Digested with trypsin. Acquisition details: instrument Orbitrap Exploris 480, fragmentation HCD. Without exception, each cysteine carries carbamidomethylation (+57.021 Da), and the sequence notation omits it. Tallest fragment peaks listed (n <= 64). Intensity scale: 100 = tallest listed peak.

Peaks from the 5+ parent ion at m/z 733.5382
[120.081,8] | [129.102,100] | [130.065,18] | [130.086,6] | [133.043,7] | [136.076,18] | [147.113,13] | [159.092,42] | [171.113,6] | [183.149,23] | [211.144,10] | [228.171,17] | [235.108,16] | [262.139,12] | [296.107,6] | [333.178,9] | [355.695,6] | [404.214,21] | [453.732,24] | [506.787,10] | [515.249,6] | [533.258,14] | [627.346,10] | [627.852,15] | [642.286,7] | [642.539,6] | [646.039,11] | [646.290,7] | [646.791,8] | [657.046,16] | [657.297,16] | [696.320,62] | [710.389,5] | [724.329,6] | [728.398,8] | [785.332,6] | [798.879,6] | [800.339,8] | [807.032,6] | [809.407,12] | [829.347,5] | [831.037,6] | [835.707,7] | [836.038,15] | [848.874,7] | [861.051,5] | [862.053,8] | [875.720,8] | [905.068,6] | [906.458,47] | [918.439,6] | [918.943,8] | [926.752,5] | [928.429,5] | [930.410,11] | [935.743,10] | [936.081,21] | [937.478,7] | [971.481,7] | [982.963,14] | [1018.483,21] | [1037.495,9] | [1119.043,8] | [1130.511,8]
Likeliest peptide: KVPTSNTEGGWSCSLAEYIRHNDMPIYEAADK with an aluminium ion in place of three protons (+23.958 Da) (unlocalised)
Confidence: 90%
Peak labels: 129.102 y1-H2O; 696.320 y6; 906.458 y8; 159.092 imm. W; 453.732 y8++; 404.214 y4; 136.076 imm. Y; 228.171 b2; 533.258 y5; 147.113 y1; 809.407 y7; 262.139 y2; 930.410 y15++; 211.144 b2-NH3; 627.346 b6; 333.178 y3; 1037.495 y9; 728.398 b7; 1130.511 y19++; 1119.043 b20++; 133.043 imm. C(cam); 971.481 b10; 130.086 y1-NH3; 515.249 y5-H2O; 355.695 b7-H2O++; 710.389 b7-H2O